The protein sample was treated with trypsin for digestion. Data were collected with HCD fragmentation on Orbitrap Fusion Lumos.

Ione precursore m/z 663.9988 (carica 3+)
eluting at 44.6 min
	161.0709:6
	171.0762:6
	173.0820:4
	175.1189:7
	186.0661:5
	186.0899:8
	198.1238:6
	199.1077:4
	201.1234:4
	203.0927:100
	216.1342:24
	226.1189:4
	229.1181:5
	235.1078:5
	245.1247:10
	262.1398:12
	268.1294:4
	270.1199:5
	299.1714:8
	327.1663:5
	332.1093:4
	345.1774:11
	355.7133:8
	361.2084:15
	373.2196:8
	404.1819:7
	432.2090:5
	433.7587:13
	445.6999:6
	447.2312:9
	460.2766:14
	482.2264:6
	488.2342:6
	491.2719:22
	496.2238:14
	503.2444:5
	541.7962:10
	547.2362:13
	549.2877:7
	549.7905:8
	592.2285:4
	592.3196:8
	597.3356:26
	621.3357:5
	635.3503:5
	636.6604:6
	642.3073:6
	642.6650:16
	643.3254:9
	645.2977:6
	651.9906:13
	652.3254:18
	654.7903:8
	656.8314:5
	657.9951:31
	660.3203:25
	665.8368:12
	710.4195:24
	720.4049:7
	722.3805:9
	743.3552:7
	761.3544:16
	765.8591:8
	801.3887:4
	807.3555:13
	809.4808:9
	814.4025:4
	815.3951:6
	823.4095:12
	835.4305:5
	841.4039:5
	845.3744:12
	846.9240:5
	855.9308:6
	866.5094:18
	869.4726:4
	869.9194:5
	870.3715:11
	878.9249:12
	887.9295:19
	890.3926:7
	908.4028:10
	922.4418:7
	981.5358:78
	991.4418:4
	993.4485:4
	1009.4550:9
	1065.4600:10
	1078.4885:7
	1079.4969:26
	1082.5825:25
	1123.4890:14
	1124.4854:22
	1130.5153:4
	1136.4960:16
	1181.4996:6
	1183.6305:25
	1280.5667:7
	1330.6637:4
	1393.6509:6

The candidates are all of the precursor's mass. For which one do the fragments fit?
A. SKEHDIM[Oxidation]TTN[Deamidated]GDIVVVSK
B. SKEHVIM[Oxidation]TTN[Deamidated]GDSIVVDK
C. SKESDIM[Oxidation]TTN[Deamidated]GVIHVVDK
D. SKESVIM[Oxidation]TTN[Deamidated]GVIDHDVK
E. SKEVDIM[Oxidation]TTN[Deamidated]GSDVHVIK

SKESDIM[Oxidation]TTN[Deamidated]GVIHVVDK (C). Counting the matched b and y ions gives 7 for A, 11 for B, 37 for C, 8 for D and 9 for E.

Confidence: near certain
Ion assignments:
262.1398 → y(2)
361.2084 → y(3)
460.2766 → y(4)
597.3356 → y(5)
299.1714 → y(5)++
710.4195 → y(6)
355.7133 → y(6)++
809.4808 → y(7)
866.5094 → y(8)
433.7587 → y(8)++
981.5358 → y(9)
491.2719 → y(9)++
1082.5825 → y(10)
541.7962 → y(10)++
1183.6305 → y(11)
592.3196 → y(11)++
1330.6637 → y(12)
665.8368 → y(12)++
722.3805 → y(13)++
823.4095 → y(15)++
887.9295 → y(16)++
216.1342 → b(2)
345.1774 → b(3)
432.2090 → b(4)
547.2362 → b(5)
660.3203 → b(6)
807.3555 → b(7)
404.1819 → b(7)++
908.4028 → b(8)
1009.4550 → b(9)
1124.4854 → b(10)
1181.4996 → b(11)
1280.5667 → b(12)
1393.6509 → b(13)
765.8591 → b(14)++
815.3951 → b(15)++
922.4418 → b(17)++
656.8314 → y(12)-H2O++
814.4025 → y(15)-H2O++
855.9308 → y(16)-CH4SO++
878.9249 → y(16)-H2O++
198.1238 → b(2)-H2O
199.1077 → b(2)-NH3
327.1663 → b(3)-H2O
642.3073 → b(6)-H2O
743.3552 → b(7)-CH4SO
890.3926 → b(8)-H2O
445.6999 → b(8)-H2O++
991.4418 → b(9)-H2O
496.2238 → b(9)-H2O++
642.6650 → p-CH4SO+++
657.9951 → p-H2O+++
201.1234 → DI-CO internal
229.1181 → DI internal
332.1093 → ESD internal